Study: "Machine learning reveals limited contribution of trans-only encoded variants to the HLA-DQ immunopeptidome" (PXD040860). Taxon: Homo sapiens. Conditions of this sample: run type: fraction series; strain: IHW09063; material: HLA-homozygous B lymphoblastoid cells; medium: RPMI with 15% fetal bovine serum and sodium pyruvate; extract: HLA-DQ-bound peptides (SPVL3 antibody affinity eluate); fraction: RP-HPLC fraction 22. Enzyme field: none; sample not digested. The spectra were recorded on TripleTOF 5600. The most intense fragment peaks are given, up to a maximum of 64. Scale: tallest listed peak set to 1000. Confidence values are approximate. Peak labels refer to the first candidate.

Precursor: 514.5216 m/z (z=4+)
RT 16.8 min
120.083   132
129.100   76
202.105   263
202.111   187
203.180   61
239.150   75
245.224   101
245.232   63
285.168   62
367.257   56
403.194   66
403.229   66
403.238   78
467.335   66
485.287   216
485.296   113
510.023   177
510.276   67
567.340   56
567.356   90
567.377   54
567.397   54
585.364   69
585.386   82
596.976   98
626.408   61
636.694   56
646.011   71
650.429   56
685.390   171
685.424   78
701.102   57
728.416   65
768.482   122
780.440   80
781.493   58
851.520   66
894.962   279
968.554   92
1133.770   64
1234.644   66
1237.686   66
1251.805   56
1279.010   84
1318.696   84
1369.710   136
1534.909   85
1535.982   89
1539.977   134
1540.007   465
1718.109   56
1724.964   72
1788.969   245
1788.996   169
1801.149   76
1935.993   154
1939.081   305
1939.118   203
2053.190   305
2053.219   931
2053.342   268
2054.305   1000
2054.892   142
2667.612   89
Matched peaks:
b4++ 285.168
b6 781.493
b10 1318.696
b12++ 780.440
b15 1788.969
b15++ 894.962
b15+++ 596.976
b16 1935.993
b16+++ 646.011
p-H2O++++ 510.023
p-NH3++++ 510.276
imm. F 120.083
Ranked matches: {"KFHRVIKDFM[Oxidation]IQGGDFT": 0.90}
Mods: oxidation on M10
Theoretical neutral mass: 2054.0408 Da
Error: +8.0 ppm
Explained intensity: 17%
Bond coverage: 6 of 16
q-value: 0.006
Organism: Homo sapiens